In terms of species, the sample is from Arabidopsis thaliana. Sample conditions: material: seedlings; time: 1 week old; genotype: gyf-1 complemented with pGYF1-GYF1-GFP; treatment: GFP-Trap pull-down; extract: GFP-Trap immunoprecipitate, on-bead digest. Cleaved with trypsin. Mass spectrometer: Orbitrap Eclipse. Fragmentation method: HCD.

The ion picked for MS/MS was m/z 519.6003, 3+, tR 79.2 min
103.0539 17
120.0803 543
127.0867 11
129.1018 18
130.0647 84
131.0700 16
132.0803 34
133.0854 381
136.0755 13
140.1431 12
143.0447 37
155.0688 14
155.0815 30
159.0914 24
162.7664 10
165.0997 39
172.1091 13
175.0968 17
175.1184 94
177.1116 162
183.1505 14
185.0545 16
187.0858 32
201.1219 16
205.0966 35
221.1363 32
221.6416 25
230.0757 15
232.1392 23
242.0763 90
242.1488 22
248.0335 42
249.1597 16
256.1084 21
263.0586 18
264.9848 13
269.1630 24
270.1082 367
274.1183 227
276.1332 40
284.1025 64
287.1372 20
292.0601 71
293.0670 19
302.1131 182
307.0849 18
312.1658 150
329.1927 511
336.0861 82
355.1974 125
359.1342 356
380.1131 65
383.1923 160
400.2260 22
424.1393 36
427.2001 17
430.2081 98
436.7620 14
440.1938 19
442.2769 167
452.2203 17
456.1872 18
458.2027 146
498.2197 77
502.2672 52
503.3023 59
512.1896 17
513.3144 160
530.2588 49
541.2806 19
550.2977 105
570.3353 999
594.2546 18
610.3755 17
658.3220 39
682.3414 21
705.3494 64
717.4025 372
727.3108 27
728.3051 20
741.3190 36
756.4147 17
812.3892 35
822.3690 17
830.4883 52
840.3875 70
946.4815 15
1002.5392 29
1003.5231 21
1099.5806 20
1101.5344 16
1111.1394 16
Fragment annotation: 175.1184: y_1; 232.1392: y_2; 329.1927: y_3; 165.0997: y_3++; 442.2769: y_4; 221.6416: y_4++; 513.3144: y_5; 570.3353: y_6; 717.4025: y_7; 830.4883: y_8; 1002.5392: y_10; 1099.5806: y_11; 550.2977: y_11++; 400.2260: y_12+++; 302.1131: b_2; 359.1342: b_3; 458.2027: b_4; 727.3108: b_7; 840.3875: b_8; 312.1658: y_3-NH3; 284.1025: b_2-H2O; 440.1938: b_4-H2O; 822.3690: b_8-H2O; 274.1183: a_2; 430.2081: a_4; 812.3892: a_8; 127.0867: int(PG-CO); 155.0815: int(PG); 205.0966: int(FG); 242.1488: int(GAL); 270.1082: int(PGD); 276.1332: int(FGA); 383.1923: int(PGDL); 530.2588: int(PGDLF); 120.0803: F immonium; 159.0914: W immonium
ID: DWGVPGDLFGALPGR
ID confidence: very strong
Modifications: none
Formula: C72H105N19O20
Theoretical neutral mass: 1555.7783 Da
Mass error: +0.5 ppm
Matched intensity: 71%
Bond coverage: 12 of 14
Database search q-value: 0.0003